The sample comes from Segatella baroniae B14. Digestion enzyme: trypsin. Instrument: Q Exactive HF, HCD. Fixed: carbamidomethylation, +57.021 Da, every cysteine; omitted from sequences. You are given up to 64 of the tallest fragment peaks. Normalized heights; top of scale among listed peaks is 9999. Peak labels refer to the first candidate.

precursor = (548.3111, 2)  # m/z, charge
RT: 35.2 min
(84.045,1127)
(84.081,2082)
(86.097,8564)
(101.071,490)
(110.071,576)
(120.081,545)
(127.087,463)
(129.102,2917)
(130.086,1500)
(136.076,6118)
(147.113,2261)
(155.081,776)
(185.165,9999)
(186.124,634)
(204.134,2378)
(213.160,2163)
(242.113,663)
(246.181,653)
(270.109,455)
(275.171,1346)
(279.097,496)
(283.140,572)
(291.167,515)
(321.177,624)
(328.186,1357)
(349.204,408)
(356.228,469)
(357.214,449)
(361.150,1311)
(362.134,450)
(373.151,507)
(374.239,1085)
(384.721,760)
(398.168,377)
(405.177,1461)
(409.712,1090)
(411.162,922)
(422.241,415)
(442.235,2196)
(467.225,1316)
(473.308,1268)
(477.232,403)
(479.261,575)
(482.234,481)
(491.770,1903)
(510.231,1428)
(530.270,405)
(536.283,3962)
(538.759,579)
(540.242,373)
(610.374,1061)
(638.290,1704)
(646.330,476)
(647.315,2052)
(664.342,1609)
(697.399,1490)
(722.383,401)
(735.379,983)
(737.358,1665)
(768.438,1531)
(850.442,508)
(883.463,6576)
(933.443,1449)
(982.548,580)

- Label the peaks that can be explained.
    147.113 y1
  246.181 y2
  374.239 y3
  473.308 y4
  697.399 y6
  349.204 y6 2+
  768.438 y7
  384.721 y7 2+
  883.463 y8
  442.235 y8 2+
  491.770 y9 2+
  213.160 b2
  328.186 b3
  722.383 b7
  850.442 b8
  129.102 y1-H2O
  130.086 y1-NH3
  356.228 y3-H2O
  357.214 y3-NH3
  185.165 a2
  411.162 internal DASH
  84.045 imm. Q-NH3
  84.081 imm. K-NH3
  86.097 imm. L/I
  101.071 imm. Q
  110.071 imm. H

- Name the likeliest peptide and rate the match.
  1) LVDASHVQVK, 0.99

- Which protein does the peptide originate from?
  beta-galactosidase (PBR_1965, D8DWD5), residues 277 to 286.

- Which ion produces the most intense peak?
  The m/z 185.165 peak is a2, meaning the first 2 residues (LV), charge 1+, minus CO.

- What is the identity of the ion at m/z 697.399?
  m/z 697.399 = y6; the last 6 residues (SHVQVK), charge 1+.